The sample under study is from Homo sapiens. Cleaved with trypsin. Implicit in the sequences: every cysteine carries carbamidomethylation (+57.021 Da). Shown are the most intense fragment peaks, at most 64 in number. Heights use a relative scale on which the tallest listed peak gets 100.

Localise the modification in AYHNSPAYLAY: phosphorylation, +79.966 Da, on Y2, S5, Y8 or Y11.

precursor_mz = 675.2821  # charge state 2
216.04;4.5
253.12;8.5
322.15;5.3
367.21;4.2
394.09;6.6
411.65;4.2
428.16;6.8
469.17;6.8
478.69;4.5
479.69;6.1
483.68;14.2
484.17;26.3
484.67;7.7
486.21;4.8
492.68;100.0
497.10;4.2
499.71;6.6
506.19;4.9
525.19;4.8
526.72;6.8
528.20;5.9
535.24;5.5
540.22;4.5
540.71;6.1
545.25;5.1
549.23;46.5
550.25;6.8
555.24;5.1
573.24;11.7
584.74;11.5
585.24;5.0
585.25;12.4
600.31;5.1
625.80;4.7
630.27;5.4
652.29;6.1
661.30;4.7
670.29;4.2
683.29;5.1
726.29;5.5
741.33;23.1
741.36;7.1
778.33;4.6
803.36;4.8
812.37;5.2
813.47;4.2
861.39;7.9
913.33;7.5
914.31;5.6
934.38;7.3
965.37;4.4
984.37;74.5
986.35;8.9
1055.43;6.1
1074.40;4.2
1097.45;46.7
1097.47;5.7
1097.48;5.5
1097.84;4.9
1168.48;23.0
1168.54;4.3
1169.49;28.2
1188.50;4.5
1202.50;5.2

The site is Y8, and the peptide is written AYHNSPAY[+79.9663]LAY. Ion(s) b5 at 573.24, b6 at 670.29 and b7 at 741.33: match for Y8, no match for S5. The fragment evidence, b8++ at 492.68, b8 at 984.37 and b10 at 1168.48, agrees with Y8 but not with Y11. b4 at 486.21, b5 at 573.24 and b7 at 741.33 can be explained by Y8 but not by Y2.

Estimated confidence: firm, 99%
Annotation:
253.12: y2
428.16: internal-AY[+79.9663]L
483.68: b8-H2O++
484.17: b8-NH3++
486.21: b4
492.68: b8++
540.22: b9-H2O++
540.71: b9-NH3++
545.25: a5
549.23: b9++
573.24: b5
584.74: b10++
652.29: b6-H2O
670.29: b6
741.33: b7
984.37: b8
1097.45: b9
1168.48: b10
1169.49: b10 isotope